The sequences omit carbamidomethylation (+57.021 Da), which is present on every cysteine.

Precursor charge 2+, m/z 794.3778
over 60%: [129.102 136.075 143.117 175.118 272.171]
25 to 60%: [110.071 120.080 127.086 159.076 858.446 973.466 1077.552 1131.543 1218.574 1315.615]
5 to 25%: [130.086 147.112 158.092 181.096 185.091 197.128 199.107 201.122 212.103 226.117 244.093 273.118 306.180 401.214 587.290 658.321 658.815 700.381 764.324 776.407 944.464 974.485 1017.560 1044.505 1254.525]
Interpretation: TGNPSSADSALWEPR [99%]
Mods: none; Elemental formula: C67H102N20O25; Monoisotopic mass: 1586.7325 Da; Mass error: +5.4 ppm; Intensity explained: 40%; Backbone bonds with an ion: 12 of 14; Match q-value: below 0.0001
Fragment annotation:
mz,ion
158.092,y1-NH3
159.076,b2
175.118,y1
272.171,y2
273.118,b3
401.214,y3
587.290,y4
658.321,y12^2
700.381,y5
858.446,y7
973.466,y8
1044.505,y9
1131.543,y10
1218.574,y11
1315.615,y12

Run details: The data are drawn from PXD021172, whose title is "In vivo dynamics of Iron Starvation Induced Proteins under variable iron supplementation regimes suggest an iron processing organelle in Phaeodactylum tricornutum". This one is from Phaeodactylum tricornutum. Conditions of this sample: material: cells. Peptides were generated by digestion with trypsin. What were the spectra measured on? Q Exactive Plus.